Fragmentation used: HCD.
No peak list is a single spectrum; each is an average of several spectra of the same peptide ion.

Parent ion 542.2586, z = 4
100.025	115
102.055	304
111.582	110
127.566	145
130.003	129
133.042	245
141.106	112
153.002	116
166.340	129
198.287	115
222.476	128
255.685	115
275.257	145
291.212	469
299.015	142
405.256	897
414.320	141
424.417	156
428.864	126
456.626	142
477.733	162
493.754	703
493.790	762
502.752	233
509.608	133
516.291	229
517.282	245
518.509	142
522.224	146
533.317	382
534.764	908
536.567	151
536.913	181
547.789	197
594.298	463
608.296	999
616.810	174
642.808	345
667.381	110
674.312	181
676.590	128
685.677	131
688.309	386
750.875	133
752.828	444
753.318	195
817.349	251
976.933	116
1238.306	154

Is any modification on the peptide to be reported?
Yes, modified as follows: an iTRAQ 4-plex tag on the N-terminus, carbamidomethylation on C10 and an iTRAQ 4-plex tag on K15.

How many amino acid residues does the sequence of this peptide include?
Its length is 15 residues.

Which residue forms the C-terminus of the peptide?
The residue is lysine (K).

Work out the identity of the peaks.
imm(E) 102.055, imm(C(cam)) 133.042, y(1)+ 291.212, y(2)+ 405.256, b(7)++ 477.733, y(3)-NH3+ 516.291, y(3)+ 533.317, b(8)++ 534.764, b(9)++ 608.296, b(10)++ 688.309, b(11)++ 752.828, b(11)++ iso1 753.318, b(12)++ 817.349

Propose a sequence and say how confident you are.
[iTRAQ4plex]-TTIEHNNNFC[Carbamidomethyl]EEQNK[iTRAQ4plex] [0.99]

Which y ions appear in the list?
y1, y2 and y3.

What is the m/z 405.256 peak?
The peak at m/z 405.256 comes from y(2)+, that is, the last 2 residues (NK), charge 1+.

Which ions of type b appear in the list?
b7, b8, b9, b10, b11 and b12.